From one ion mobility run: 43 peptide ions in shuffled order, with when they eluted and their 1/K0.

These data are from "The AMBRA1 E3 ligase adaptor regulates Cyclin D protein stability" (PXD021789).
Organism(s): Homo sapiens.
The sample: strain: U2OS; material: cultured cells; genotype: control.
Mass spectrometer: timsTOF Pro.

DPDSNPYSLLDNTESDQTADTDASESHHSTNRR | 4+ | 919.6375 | 16.6 min | 1.038
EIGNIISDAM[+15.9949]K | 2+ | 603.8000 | 15.9 min | 0.915
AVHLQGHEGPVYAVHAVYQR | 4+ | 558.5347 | 14.9 min | 0.882
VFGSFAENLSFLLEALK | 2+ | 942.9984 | 44.5 min | 1.190
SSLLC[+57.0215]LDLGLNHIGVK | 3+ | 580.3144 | 28.1 min | 0.871
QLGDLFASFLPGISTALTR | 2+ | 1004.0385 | 40.9 min | 1.200
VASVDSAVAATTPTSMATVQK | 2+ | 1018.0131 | 18.2 min | 1.188
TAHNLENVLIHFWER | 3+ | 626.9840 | 28.2 min | 0.905
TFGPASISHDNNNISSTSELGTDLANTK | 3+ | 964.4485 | 20.9 min | 1.062
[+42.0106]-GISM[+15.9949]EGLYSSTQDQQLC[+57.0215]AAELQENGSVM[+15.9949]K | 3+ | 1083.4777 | 30.6 min | 1.215
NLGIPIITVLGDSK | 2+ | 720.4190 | 31.6 min | 1.014
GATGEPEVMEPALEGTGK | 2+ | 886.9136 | 17.3 min | 1.078
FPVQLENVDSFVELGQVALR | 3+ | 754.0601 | 37.1 min | 0.988
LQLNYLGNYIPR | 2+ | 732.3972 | 26.6 min | 1.041
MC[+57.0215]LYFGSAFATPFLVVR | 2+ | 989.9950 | 38.1 min | 1.192
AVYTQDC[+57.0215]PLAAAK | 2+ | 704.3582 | 13.8 min | 1.021
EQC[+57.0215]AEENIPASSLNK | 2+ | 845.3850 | 11.9 min | 1.059
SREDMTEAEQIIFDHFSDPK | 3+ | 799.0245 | 27.4 min | 1.003
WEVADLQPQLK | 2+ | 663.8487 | 22.4 min | 0.960
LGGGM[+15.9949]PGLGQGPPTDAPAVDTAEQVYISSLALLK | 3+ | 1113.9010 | 39.1 min | 1.241
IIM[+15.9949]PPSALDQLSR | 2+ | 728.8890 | 21.7 min | 1.009
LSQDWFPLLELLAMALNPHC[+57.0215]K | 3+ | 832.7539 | 47.0 min | 1.070
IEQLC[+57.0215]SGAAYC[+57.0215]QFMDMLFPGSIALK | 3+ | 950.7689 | 40.1 min | 1.027
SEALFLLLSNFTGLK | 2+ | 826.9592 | 41.1 min | 1.094
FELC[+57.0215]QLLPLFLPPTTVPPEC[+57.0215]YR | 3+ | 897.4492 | 43.2 min | 0.980
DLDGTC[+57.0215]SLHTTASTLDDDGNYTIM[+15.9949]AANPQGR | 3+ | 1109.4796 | 20.7 min | 1.083
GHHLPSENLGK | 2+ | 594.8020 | 5.1 min | 0.903
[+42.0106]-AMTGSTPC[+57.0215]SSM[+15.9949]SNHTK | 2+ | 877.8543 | 6.5 min | 1.112
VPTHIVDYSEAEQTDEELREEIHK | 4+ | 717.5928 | 20.1 min | 0.941
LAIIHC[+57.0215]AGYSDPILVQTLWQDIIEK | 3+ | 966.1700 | 39.2 min | 1.016
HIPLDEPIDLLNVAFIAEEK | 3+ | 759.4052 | 36.9 min | 1.014
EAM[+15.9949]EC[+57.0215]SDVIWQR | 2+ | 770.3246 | 15.1 min | 1.012
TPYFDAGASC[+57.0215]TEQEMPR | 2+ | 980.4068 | 17.7 min | 1.137
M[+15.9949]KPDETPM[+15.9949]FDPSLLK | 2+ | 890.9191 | 19.7 min | 1.101
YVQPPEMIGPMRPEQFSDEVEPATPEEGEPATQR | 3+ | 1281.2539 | 24.5 min | 1.128
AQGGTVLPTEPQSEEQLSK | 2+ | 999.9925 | 15.7 min | 1.149
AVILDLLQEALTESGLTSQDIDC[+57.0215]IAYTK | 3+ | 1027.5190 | 45.0 min | 1.205
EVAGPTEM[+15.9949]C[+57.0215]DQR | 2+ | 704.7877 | 4.2 min | 0.961
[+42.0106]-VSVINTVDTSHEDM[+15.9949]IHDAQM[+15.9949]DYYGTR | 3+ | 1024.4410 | 22.3 min | 1.094
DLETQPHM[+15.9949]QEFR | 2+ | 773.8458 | 9.6 min | 1.029
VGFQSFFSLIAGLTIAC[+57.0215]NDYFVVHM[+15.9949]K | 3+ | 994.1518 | 46.2 min | 1.057
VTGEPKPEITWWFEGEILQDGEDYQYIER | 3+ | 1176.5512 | 34.6 min | 1.100
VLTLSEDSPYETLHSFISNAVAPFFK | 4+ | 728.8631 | 42.3 min | 0.963